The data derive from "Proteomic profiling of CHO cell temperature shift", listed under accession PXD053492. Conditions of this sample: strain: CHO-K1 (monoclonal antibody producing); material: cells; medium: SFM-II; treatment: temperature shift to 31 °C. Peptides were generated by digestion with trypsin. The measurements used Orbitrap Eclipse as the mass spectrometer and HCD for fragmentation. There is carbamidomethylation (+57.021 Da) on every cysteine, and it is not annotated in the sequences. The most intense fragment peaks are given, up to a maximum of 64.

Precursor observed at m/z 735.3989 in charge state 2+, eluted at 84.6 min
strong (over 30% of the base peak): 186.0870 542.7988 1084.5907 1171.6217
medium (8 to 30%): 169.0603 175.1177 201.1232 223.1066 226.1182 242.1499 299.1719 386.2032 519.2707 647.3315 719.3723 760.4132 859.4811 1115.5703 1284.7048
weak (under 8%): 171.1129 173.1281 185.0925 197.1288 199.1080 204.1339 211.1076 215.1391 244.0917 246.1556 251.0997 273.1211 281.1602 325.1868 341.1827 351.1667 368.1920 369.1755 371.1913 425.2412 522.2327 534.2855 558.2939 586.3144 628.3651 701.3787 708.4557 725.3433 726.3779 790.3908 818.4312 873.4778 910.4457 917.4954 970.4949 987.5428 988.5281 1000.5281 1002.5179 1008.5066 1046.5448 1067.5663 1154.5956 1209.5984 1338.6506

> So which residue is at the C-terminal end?
R = arginine.

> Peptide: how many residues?
13 amino acid residues.

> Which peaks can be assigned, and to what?
y1 +R 175.1177 | y2 +A 246.1556 | y4 +CL 519.2707 | y5 +Q 647.3315 | y6 +L 760.4132 | y7 +V 859.4811 | y8 +Q 987.5428 | y9 +P 1084.5907 | y9(2+) 542.7988 | y10 +S 1171.6217 | y10(2+) 586.3144 | y11 +L 1284.7048 | b2 +GQ 186.0870 | b3 +L 299.1719 | b4 +S 386.2032 | y9-17 1067.5663 | y9-17(2+) 534.2855 | y10-17 1154.5956 | b2-17 169.0603 | b3-18 281.1602 | b4-18 368.1920 | b4-17 369.1755 | internal LS-28 173.1281 | internal SP 185.0925 | internal LS 201.1232 | internal PQ 226.1182 | internal QL 242.1499 | internal PQV 325.1868

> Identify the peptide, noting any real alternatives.
GQLSPQVLQCLAR, almost certain
Likely interfering peptide: ELQQELQEYEVVAESEKR, charge 3, m/z 736.36; its peaks: b3 371.1913 | y6 719.3723 | y7 818.4312 | y9 1046.5448 | y11 1338.6506